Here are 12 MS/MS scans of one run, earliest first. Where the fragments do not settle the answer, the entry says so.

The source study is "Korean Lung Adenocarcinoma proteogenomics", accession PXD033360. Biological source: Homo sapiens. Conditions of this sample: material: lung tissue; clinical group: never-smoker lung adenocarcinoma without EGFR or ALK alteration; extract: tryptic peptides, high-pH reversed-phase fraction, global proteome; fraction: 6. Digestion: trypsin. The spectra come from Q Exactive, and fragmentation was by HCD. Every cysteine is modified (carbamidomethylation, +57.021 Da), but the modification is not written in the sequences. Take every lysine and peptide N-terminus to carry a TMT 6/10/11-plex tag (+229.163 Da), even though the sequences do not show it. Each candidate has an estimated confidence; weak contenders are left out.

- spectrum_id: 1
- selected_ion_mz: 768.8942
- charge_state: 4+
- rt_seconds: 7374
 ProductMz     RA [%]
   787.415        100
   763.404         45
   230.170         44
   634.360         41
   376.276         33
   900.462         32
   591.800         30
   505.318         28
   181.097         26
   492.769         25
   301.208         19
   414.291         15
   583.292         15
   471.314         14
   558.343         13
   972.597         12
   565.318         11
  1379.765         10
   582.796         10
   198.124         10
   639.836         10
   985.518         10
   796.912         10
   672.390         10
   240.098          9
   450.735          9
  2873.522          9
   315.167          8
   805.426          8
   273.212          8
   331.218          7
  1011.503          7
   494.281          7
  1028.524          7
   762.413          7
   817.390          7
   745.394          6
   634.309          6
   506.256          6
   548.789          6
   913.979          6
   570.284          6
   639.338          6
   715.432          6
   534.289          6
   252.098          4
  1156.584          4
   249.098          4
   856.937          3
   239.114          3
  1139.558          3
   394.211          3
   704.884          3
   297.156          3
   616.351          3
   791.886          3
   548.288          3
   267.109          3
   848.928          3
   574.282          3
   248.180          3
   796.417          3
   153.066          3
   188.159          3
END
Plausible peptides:
* ALGSNDPM(ox)QSILNSLEQQHEEEK as its M+1 isotope, 0.75
* ALGSNDP(ox)MQSILNSLEQQHEEEK as its M+1 isotope, 0.10
Taxon: Homo sapiens
Fragment matches for the first candidate:
b6: 787.415
y4: 763.404
whole tag: 230.170
y3: 634.360
y1: 376.276
y5: 900.462
y2: 505.318
b1: 301.208
b2: 414.291
b3: 471.314
b4: 558.343
b5: 672.390
y5²⁺: 450.735
int. LNS: 315.167
a1: 273.212
y6-NH3: 1011.503
y6: 1028.524
y4-H2O: 745.394
y8-H2O²⁺: 634.309
y6-NH3²⁺: 506.256
y7-NH3²⁺: 570.284
y7: 1156.584
int. HE-H2O: 249.098
y12²⁺: 856.937
int. HE-CO: 239.114
y7-NH3: 1139.558
int. LNS-H2O: 297.156
y3-H2O: 616.351
y11-NH3²⁺: 791.886
int. HE: 267.109

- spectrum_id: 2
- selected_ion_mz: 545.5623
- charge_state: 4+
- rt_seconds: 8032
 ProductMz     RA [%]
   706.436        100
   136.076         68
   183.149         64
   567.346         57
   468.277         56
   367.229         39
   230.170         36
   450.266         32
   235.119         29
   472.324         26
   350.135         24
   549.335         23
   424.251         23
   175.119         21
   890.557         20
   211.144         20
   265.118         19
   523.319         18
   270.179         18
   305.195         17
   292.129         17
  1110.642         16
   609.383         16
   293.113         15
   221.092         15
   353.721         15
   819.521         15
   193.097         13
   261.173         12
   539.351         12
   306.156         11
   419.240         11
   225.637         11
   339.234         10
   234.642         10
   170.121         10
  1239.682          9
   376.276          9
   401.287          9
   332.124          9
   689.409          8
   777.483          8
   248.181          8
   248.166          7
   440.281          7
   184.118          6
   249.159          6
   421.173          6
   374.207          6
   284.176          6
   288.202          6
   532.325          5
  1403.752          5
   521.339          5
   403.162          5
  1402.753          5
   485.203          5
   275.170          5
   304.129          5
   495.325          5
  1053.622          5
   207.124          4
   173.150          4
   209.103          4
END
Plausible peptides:
* HTVPIYEGYALPHAILR, 0.99
Modified residues: only the fixed ones
Calculated monoisotopic mass: 2178.2152 Da
Fragment matches:
y6: 706.436
imm Y: 136.076
int. PI-CO: 183.149
b3: 567.346
b2: 468.277
b1: 367.229
whole tag: 230.170
b2-H2O: 450.266
int. PH: 235.119
y4: 472.324
int. YEG: 350.135
b3-H2O: 549.335
y1: 175.119
y8: 890.557
int. PI: 211.144
int. YE-CO: 265.118
y5²⁺: 305.195
int. GYA: 292.129
y10: 1110.642
y5: 609.383
int. YE: 293.113
int. GY: 221.092
y6²⁺: 353.721
y7: 819.521
int. GY-CO: 193.097
a3: 539.351
int. PHA: 306.156
int. ALPH: 419.240
b2-H2O²⁺: 225.637
a1: 339.234
b2²⁺: 234.642
y11: 1239.682
y3: 401.287
int. YEG-H2O: 332.124
y6-NH3: 689.409
b5: 777.483
a2: 440.281
b1²⁺: 184.118
int. EGYA: 421.173
int. PIY: 374.207
b3²⁺: 284.176
y2: 288.202
int. PHAIL: 532.325
y12 M+1: 1403.752
y12: 1402.753
b3-H2O²⁺: 275.170
y9: 1053.622
int. PH-CO: 207.124
int. HA: 209.103

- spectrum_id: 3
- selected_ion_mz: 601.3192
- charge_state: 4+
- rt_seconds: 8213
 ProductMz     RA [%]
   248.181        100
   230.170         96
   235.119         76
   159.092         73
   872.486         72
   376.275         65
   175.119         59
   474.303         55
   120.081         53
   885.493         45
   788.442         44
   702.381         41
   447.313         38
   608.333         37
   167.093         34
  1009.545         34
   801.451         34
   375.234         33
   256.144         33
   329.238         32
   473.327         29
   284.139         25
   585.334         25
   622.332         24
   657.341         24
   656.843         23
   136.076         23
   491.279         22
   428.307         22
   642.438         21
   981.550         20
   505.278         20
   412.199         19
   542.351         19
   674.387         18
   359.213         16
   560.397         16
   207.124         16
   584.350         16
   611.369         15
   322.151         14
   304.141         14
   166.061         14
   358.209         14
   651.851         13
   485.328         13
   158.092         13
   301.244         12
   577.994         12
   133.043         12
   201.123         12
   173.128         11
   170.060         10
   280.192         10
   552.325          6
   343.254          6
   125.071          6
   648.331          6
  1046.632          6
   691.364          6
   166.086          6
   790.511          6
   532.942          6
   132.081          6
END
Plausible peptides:
* VVGGCVAHPHSWPWQVSLR as its M+1 isotope, 0.99
Modified residues: only the fixed ones
Calculated monoisotopic mass: 2400.2476 Da
Taxon: Homo sapiens
Fragment matches:
whole tag: 230.170
int. HP: 235.119
imm W: 159.092
b7: 872.486
y1: 175.119
y4: 474.303
y7: 885.493
y6: 788.442
b5: 702.381
b8: 1009.545
b6: 801.451
y3: 375.234
int. WP-CO: 256.144
b1: 329.238
int. WP: 284.139
y5-NH3: 585.334
b10²⁺: 622.332
b11-H2O²⁺ M+1: 657.341
b11-H2O²⁺: 656.843
b2: 428.307
a8: 981.550
b8²⁺: 505.278
int. PWQ: 412.199
b4: 542.351
a5: 674.387
int. HP-CO: 207.124
y5-H2O: 584.350
int. PHS: 322.151
int. PHS-H2O: 304.141
y3-NH3: 358.209
b3: 485.328
y1-NH3: 158.092
a1: 301.244
imm C(cam): 133.043
int. SL: 201.123
int. SL-CO: 173.128
y10²⁺: 648.331

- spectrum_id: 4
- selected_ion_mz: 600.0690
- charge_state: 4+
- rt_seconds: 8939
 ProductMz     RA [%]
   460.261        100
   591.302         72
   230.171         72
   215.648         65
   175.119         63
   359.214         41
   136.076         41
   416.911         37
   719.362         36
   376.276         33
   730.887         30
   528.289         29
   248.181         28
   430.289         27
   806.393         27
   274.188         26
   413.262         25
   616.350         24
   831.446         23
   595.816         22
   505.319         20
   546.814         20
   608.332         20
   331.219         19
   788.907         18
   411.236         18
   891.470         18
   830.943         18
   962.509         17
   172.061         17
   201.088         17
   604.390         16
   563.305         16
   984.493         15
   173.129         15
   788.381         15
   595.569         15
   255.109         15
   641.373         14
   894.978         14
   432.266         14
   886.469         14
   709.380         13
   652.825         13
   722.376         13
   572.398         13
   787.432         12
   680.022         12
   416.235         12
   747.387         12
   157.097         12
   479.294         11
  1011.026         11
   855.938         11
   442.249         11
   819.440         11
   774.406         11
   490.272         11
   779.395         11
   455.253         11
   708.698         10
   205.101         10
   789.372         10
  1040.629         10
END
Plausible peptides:
* ETMQSLNDRLASYLDRVR as its M+1 isotope, 0.99
Modified residues: only the fixed ones
Calculated monoisotopic mass: 2395.2481 Da
Taxon: Homo sapiens
Fragment matches:
b2: 460.261
b3: 591.302
whole tag: 230.171
y3²⁺: 215.648
y1: 175.119
b1: 359.214
imm Y: 136.076
y10³⁺: 416.911
b4: 719.362
y12-NH3²⁺: 730.887
y4-NH3: 528.289
y3: 430.289
b5: 806.393
y2: 274.188
y3-NH3: 413.262
y10-NH3²⁺: 616.350
y14-NH3²⁺ M+1: 831.446
precursor-NH3⁴⁺ M+1: 595.816
y9²⁺: 546.814
a1: 331.219
y6²⁺: 411.236
y7-NH3: 891.470
y14-NH3²⁺: 830.943
y8-NH3: 962.509
a3: 563.305
b5-H2O: 788.381
precursor-NH3⁴⁺: 595.569
y5-NH3: 641.373
y15-NH3²⁺: 894.978
a2: 432.266
b9²⁺: 652.825
y13-NH3²⁺: 787.432
y17³⁺: 680.022
y17-NH3²⁺: 1011.026
b2-H2O: 442.249
y8²⁺: 490.272
b12-H2O²⁺: 779.395
y11³⁺: 455.253
b5-NH3: 789.372

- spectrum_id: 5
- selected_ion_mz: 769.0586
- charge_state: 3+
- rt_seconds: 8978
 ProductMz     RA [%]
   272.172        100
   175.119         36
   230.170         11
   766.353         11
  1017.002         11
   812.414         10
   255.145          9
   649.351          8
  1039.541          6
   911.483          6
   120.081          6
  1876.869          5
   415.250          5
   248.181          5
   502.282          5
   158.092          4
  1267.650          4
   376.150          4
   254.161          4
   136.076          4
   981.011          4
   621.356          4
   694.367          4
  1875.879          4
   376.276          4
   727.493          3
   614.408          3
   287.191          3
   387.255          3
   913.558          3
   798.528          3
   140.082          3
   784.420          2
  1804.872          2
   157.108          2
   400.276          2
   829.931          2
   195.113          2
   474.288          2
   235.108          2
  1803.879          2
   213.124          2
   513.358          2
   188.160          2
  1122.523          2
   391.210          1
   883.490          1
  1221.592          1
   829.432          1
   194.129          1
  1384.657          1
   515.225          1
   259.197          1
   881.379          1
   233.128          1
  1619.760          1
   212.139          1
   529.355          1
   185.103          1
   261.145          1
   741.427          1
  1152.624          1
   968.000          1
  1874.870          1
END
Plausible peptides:
* GQSFYVQIDFSRPYDPR as its M+1 isotope, 0.99
Modified residues: only the fixed ones
Calculated monoisotopic mass: 2303.1538 Da
Taxon: Homo sapiens
Fragment matches:
y2: 272.172
y1: 175.119
whole tag: 230.170
b15²⁺: 1017.002
b5: 812.414
y2-NH3: 255.145
b4: 649.351
b7: 1039.541
b6: 911.483
imm F: 120.081
b2: 415.250
b3: 502.282
y1-NH3: 158.092
b9: 1267.650
int. PYD: 376.150
y2-H2O: 254.161
imm Y: 136.076
a4: 621.356
b1: 287.191
a2: 387.255
a5: 784.420
y1-H2O: 157.108
b12²⁺ M+1: 829.931
a3: 474.288
int. SF: 235.108
int. FSR: 391.210
a6: 883.490
b12²⁺: 829.432
a1: 259.197
b8: 1152.624

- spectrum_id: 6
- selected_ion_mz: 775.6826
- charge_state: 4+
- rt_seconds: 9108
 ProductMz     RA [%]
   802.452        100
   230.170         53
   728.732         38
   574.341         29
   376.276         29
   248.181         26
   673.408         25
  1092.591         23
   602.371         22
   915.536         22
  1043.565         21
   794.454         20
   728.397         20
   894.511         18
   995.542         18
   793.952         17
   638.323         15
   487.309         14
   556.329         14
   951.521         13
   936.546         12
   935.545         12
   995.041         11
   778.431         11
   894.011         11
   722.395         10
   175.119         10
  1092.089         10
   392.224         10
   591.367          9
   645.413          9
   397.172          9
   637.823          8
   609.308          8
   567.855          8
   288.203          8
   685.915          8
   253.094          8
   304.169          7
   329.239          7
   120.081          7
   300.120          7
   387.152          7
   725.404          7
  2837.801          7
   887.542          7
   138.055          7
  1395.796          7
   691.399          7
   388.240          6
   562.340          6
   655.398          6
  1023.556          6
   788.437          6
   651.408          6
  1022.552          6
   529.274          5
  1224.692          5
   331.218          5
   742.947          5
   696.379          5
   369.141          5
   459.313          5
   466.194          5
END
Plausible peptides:
* TGVSVEIPPSDSISETVILRGEPEK as its M+2 isotope, 0.99
Modified residues: only the fixed ones
Calculated monoisotopic mass: 3096.6960 Da
Taxon: Homo sapiens
Fragment matches:
b6: 802.452
whole tag: 230.170
y18³⁺ M+1: 728.732
b4: 574.341
y1: 376.276
b5: 673.408
y18²⁺ M+1: 1092.591
y3: 602.371
b7: 915.536
y17²⁺: 1043.565
y12²⁺ M+1: 794.454
y18³⁺: 728.397
y14²⁺ M+1: 894.511
y16²⁺ M+1: 995.542
y12²⁺: 793.952
b3: 487.309
b4-H2O: 556.329
y15²⁺: 951.521
y16²⁺: 995.041
y14²⁺: 894.011
y18²⁺: 1092.089
a5: 645.413
int. PPSD: 397.172
y10²⁺: 685.915
int. PSD: 300.120
int. PSDS: 387.152
a7: 887.542
b2: 388.240
b5-H2O: 655.398
y5: 788.437
b1: 331.218
a3: 459.313

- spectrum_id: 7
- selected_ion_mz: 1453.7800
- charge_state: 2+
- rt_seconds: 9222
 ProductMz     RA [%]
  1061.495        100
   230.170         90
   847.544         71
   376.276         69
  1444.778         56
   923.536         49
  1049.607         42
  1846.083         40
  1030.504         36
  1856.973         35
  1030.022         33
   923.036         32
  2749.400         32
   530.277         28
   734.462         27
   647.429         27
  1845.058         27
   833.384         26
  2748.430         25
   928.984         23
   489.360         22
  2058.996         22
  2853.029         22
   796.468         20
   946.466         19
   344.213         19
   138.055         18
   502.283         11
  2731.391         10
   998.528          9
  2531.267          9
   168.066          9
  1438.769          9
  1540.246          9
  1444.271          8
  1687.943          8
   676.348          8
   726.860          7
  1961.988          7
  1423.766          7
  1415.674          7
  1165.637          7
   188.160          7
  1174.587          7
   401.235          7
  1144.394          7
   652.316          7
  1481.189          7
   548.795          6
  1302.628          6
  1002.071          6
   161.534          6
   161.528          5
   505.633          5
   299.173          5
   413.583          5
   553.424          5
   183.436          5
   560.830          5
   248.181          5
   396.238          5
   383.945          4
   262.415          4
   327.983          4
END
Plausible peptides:
* NGESSELDLQGIRIDSDISGTLK as its M+1 isotope, 0.99
Modified residues: only the fixed ones
Calculated monoisotopic mass: 2904.5446 Da
Taxon: Homo sapiens
Fragment matches:
b8: 1061.495
whole tag: 230.170
y6: 847.544
y1: 376.276
precursor-NH3²⁺: 1444.778
y15²⁺ M+1: 923.536
y8: 1049.607
b15: 1856.973
y15²⁺: 923.036
b3: 530.277
y5: 734.462
y4: 647.429
y15: 1845.058
b6: 833.384
b15²⁺: 928.984
y2: 489.360
b17: 2058.996
b7: 946.466
b1: 344.213
a3: 502.283
precursor-H2O²⁺: 1444.271
b9: 1174.587
b2: 401.235
b10: 1302.628
int. LQG: 299.173

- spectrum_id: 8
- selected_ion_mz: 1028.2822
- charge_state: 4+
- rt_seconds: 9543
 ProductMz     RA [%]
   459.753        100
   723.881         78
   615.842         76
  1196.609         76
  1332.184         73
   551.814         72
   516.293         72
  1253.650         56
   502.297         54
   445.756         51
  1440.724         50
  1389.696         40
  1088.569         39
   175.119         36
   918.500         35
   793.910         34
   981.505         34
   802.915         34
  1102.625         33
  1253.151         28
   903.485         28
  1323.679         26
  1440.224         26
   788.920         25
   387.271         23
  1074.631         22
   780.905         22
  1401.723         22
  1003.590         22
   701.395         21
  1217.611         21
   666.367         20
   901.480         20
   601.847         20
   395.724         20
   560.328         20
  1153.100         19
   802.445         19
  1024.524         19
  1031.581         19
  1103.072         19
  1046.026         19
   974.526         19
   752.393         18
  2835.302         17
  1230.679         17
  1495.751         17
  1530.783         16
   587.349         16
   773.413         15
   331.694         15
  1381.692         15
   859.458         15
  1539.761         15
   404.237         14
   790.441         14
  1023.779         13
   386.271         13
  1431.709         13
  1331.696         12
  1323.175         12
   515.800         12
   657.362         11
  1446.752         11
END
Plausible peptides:
* RFEQQLAQTDGTLSTLEFQREAIENATTNAEVLR as its M+1 isotope, 0.99
Modified residues: only the fixed ones
Calculated monoisotopic mass: 4108.1028 Da
Taxon: Homo sapiens
Fragment matches:
b5²⁺: 459.753
b10²⁺: 723.881
b8²⁺: 615.842
y21²⁺: 1196.609
y24²⁺: 1332.184
b7²⁺: 551.814
b6²⁺: 516.293
y22²⁺ M+1: 1253.650
y26²⁺ M+1: 1440.724
y25²⁺: 1389.696
y10: 1088.569
y1: 175.119
b5: 918.500
b12-H2O²⁺: 793.910
y17²⁺: 981.505
b12²⁺: 802.915
b7: 1102.625
y22²⁺: 1253.151
y8: 903.485
y24-NH3²⁺: 1323.679
y26²⁺: 1440.224
y3: 387.271
a7: 1074.631
y13: 1401.723
a6: 1003.590
y6: 701.395
y11: 1217.611
b9²⁺: 666.367
b5-NH3: 901.480
b4²⁺: 395.724
y20²⁺: 1153.100
y7: 802.445
b6: 1031.581
y18²⁺: 1046.026
y9: 974.526
b11²⁺: 752.393
b8: 1230.679
y27-NH3²⁺: 1495.751
y14: 1530.783
y5: 587.349
b4-NH3: 773.413
b3²⁺: 331.694
b22-NH3²⁺: 1381.692
b13²⁺: 859.458
y28²⁺: 1539.761
b4: 790.441
precursor-NH3⁴⁺: 1023.779
b1: 386.271
y26-NH3²⁺: 1431.709
y24-H2O²⁺: 1323.175
b9-H2O²⁺: 657.362
b10: 1446.752

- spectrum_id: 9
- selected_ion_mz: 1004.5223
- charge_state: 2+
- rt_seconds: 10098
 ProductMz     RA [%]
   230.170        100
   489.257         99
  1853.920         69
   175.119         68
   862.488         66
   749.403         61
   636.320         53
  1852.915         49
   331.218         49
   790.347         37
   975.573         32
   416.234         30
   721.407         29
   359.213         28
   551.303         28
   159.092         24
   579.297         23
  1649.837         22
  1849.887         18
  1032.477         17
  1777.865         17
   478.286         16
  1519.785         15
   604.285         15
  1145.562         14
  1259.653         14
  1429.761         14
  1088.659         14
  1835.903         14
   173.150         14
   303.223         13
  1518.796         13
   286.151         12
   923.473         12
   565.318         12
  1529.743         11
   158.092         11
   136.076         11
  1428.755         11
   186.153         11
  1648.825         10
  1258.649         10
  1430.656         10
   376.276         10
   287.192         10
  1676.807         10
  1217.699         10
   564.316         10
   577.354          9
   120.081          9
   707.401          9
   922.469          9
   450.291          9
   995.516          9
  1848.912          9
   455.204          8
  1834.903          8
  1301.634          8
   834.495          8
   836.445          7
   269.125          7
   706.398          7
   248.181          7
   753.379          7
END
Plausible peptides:
* EGYGLLILEGEDWQR as its M+1 isotope, 0.99
Modified residues: only the fixed ones
Calculated monoisotopic mass: 2006.0312 Da
Taxon: Homo sapiens
Fragment matches:
whole tag: 230.170
y3: 489.257
y1: 175.119
b6: 862.488
b5: 749.403
b4: 636.320
a1: 331.218
y6: 790.347
b7: 975.573
b2: 416.234
a5: 721.407
b1: 359.213
a3: 551.303
imm W: 159.092
b3: 579.297
y14 M+1: 1649.837
y8: 1032.477
y4: 604.285
y9: 1145.562
y10 M+1: 1259.653
y12 M+1: 1429.761
b8: 1088.659
b12: 1518.796
y2-NH3: 286.151
y1-NH3: 158.092
imm Y: 136.076
y12: 1428.755
y14: 1648.825
y10: 1258.649
b9: 1217.699
precursor-NH3²⁺: 995.516
a6: 834.495

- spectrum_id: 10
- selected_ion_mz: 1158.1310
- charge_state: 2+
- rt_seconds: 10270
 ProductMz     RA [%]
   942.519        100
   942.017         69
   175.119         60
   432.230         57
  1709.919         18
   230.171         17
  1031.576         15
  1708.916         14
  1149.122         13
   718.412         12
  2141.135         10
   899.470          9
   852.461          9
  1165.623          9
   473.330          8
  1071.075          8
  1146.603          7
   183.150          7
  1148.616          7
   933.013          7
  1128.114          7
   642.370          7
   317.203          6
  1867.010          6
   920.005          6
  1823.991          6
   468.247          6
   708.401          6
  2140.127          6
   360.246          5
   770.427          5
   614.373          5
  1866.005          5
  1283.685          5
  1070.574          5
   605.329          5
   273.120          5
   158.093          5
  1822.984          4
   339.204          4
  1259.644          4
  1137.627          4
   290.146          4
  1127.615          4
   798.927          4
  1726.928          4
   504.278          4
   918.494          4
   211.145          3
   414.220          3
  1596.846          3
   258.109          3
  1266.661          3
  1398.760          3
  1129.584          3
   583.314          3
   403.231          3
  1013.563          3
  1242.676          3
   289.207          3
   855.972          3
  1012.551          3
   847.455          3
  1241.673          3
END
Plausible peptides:
* SDPIQEIRDLAEITTLDR as its M+1 isotope, 0.99
Modified residues: only the fixed ones
Calculated monoisotopic mass: 2313.2379 Da
Taxon: Homo sapiens
Fragment matches:
y16²⁺ M+1: 942.519
y16²⁺: 942.017
y1: 175.119
b2: 432.230
b13: 1709.919
whole tag: 230.171
y9: 1031.576
precursor-NH3²⁺: 1149.122
y6: 718.412
b17 M+1: 2141.135
b6: 899.470
b17²⁺ M+1: 1071.075
y10: 1146.603
int. PI-CO: 183.150
precursor-H2O²⁺: 1148.616
y16-H2O²⁺: 933.013
b4: 642.370
b1: 317.203
y16-NH3 M+1: 1867.010
int. PIQE: 468.247
y12²⁺: 708.401
b17: 2140.127
b5: 770.427
a4: 614.373
y16-NH3: 1866.005
b9: 1283.685
b17²⁺: 1070.574
y5: 605.329
y2-NH3: 273.120
y1-NH3: 158.093
int. PIQ: 339.204
y2: 290.146
b12²⁺: 798.927
y4: 504.278
y8: 918.494
int. PI: 211.145
b2-H2O: 414.220
b12: 1596.846
int. QE: 258.109
b9-NH3: 1266.661
y12-NH3: 1398.760
y10-NH3: 1129.584
y3: 403.231
y9-H2O: 1013.563
a1: 289.207
b7: 1012.551
y7: 847.455

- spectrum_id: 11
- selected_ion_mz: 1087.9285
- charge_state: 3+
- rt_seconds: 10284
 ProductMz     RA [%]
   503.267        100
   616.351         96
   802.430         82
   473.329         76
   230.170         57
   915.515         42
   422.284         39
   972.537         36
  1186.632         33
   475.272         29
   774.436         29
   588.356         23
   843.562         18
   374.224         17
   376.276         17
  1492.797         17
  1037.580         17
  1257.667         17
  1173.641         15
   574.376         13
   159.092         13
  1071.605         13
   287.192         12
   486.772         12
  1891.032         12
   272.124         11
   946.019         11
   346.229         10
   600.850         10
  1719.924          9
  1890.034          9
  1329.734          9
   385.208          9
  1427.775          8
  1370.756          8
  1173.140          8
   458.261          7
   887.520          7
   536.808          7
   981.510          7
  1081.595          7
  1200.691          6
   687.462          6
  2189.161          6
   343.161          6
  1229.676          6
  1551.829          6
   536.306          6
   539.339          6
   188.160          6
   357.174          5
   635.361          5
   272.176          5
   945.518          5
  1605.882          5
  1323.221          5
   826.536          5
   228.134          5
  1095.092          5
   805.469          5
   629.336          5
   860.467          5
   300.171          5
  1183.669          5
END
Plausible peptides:
* GSELWLGVDALGLNIYEQNDRLTPK as its M+2 isotope, 0.99
Modified residues: only the fixed ones
Calculated monoisotopic mass: 3258.7654 Da
Taxon: Homo sapiens
Fragment matches:
b3: 503.267
b4: 616.351
b5: 802.430
y2: 473.329
whole tag: 230.170
b6: 915.515
y5²⁺: 422.284
b7: 972.537
b9: 1186.632
a3: 475.272
a5: 774.436
a4: 588.356
y5: 843.562
b2: 374.224
y1: 376.276
y10: 1492.797
y16²⁺: 1037.580
b10: 1257.667
y19²⁺ M+1: 1173.641
y3: 574.376
imm W: 159.092
b8: 1071.605
b1: 287.192
y14 M+1: 1891.032
int. GVD: 272.124
y14²⁺ M+1: 946.019
a2: 346.229
y8²⁺: 600.850
y12: 1719.924
y14: 1890.034
y9: 1329.734
int. LGVD: 385.208
b12: 1427.775
b11: 1370.756
y19²⁺: 1173.140
a6: 887.520
precursor-NH3³⁺: 1081.595
y8: 1200.691
y4: 687.462
y17: 2189.161
int. GVDA: 343.161
y20²⁺: 1229.676
int. LW-CO: 272.176
y14²⁺: 945.518
y11: 1605.882
y5-NH3: 826.536
int. LN: 228.134
y17²⁺: 1095.092
y12²⁺: 860.467
int. LW: 300.171
y8-NH3: 1183.669

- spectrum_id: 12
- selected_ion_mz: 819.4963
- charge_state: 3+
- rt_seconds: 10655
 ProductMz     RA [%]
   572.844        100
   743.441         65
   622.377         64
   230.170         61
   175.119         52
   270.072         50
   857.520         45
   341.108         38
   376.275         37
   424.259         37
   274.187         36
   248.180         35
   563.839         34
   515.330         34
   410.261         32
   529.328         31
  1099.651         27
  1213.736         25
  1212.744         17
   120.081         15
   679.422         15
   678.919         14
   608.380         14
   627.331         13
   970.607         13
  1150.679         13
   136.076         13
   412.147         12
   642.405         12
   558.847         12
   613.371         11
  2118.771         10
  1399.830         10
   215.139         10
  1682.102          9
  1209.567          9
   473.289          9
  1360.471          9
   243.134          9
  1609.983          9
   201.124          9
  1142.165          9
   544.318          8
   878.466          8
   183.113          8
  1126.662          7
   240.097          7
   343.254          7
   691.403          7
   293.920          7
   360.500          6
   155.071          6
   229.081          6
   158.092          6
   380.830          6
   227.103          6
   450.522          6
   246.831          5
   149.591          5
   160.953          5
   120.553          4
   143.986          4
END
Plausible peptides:
* MKEPLSVLEILSLIQQR as its M+1 isotope, 0.99
Modified residues: only the fixed ones
Calculated monoisotopic mass: 2454.4649 Da
Taxon: Homo sapiens
Fragment matches:
b6²⁺: 572.844
b9²⁺: 743.441
b7²⁺: 622.377
whole tag: 230.170
y1: 175.119
y7: 857.520
b3²⁺: 424.259
b6-H2O²⁺: 563.839
b5²⁺: 529.328
y9: 1099.651
b8²⁺ M+1: 679.422
b8²⁺: 678.919
y8: 970.607
b7-H2O²⁺: 613.371
int. LE-CO: 215.139
int. LE: 243.134
int. LS: 201.124
y4: 544.318
int. LS-H2O: 183.113
b6-H2O: 1126.662
y12-NH3²⁺: 691.403
y1-NH3: 158.092
int. EP: 227.103